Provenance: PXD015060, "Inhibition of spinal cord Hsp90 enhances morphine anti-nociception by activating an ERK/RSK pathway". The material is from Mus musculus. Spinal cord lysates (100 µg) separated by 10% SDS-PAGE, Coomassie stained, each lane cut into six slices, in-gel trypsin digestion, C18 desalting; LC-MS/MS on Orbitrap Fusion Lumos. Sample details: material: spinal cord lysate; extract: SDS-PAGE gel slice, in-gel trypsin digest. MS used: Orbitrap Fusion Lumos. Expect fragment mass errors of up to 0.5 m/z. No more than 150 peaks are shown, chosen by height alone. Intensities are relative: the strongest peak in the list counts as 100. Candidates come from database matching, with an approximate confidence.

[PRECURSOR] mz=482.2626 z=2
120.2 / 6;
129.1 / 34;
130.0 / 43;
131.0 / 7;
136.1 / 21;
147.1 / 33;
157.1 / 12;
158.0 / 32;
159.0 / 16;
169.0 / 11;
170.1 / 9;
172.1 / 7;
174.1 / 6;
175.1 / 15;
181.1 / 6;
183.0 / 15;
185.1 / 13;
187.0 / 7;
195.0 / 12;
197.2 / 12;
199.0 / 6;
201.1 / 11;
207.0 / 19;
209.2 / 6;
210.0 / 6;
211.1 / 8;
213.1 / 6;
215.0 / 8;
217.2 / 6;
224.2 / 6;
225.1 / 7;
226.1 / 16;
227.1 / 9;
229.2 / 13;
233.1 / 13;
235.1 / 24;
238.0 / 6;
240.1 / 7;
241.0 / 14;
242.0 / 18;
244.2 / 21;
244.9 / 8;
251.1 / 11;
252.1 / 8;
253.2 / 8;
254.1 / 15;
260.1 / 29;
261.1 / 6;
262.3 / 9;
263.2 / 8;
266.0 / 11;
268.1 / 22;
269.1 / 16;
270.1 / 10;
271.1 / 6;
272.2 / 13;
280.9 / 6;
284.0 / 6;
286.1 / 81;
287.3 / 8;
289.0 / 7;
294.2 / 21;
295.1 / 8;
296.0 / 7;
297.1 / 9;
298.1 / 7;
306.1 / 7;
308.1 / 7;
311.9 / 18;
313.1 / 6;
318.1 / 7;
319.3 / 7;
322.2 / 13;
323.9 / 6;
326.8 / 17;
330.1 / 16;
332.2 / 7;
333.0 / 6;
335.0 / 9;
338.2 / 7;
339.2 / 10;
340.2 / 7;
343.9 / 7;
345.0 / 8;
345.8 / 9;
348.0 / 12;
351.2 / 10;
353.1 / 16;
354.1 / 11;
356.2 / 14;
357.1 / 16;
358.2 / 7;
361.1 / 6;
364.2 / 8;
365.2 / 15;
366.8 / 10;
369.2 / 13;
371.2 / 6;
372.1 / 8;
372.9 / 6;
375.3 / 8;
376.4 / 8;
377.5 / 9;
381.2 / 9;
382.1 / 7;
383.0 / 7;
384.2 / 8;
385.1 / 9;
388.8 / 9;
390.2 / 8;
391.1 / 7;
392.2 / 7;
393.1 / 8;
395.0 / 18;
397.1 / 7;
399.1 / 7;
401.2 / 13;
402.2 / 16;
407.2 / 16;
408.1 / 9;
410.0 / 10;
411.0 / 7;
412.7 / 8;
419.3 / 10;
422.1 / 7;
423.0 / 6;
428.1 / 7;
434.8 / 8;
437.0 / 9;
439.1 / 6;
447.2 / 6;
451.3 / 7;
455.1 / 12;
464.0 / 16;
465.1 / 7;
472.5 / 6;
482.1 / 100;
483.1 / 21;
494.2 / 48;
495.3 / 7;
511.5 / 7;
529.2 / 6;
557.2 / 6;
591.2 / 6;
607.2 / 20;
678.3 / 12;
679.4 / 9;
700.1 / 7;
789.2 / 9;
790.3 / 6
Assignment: [Acetyl]-DQALSFLK (0.99)
Error: +3.5 ppm; Cleavages seen: 7 of 7; Protein match: ADP/ATP translocase 1 (Slc25a4, P48962); Residues: 3-10; Stretches of unproven order: none
Peak annotations:
m/z 286.1: b2
m/z 494.2: y4
m/z 130.0: a1
m/z 129.1: y1-H2O
m/z 147.1: y1
m/z 158.0: b1
m/z 260.1: y2
m/z 407.2: y3
m/z 357.1: b3
m/z 678.3: y6
m/z 495.3: y4 isotope
m/z 557.2: b5